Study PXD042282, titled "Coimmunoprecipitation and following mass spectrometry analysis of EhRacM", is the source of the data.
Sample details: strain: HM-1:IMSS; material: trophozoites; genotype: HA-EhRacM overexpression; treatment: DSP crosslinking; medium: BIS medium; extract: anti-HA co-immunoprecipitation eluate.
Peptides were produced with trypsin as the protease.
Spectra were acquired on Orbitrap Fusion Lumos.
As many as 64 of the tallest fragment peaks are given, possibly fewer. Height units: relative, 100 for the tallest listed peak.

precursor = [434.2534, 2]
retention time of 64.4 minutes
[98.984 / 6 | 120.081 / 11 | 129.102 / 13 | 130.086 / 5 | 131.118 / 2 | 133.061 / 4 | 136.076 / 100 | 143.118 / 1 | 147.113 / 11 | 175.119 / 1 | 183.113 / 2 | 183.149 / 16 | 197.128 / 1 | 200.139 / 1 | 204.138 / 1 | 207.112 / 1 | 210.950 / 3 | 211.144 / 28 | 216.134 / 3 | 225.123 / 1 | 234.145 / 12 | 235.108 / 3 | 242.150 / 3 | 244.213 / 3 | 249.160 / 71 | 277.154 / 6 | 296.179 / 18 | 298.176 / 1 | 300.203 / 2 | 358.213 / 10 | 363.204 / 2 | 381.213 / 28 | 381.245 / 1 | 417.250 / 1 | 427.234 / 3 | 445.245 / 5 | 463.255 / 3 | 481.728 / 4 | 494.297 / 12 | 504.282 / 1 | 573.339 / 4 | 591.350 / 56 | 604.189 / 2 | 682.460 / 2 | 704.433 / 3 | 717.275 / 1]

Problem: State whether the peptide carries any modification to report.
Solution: Modifications to report: none.

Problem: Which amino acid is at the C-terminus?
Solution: It is lysine (K).

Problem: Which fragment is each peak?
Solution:
* 136.076 = Y immonium
* 249.160 = a2
* 591.350 = y5
* 381.213 = y3
* 211.144 = internal-LP
* 296.179 = y5(2+)
* 183.149 = internal-LP-CO
* 129.102 = y1-H2O
* 234.145 = y2
* 494.297 = y4
* 120.081 = F immonium
* 147.113 = y1
* 358.213 = internal-PLF
* 277.154 = b2
* 445.245 = internal-PLFS
* 130.086 = y1-NH3
* 573.339 = y5-H2O
* 704.433 = y6
* 235.108 = internal-FS
* 216.134 = y2-H2O
* 363.204 = y3-H2O
* 207.112 = internal-FS-CO

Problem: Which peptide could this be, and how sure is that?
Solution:
  YLPLFSK, 98%

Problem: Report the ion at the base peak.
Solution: You are looking at Y immonium at m/z 136.076, which corresponds to the immonium ion of tyrosine.

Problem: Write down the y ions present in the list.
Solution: y1, y2, y3, y4, y5 and y6.

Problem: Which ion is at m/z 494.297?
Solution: m/z 494.297, ion y4, the last 4 residues (LFSK), charge 1+.

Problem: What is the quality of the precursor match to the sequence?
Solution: Against the calculated m/z of 434.2524, the error is +2.4 ppm.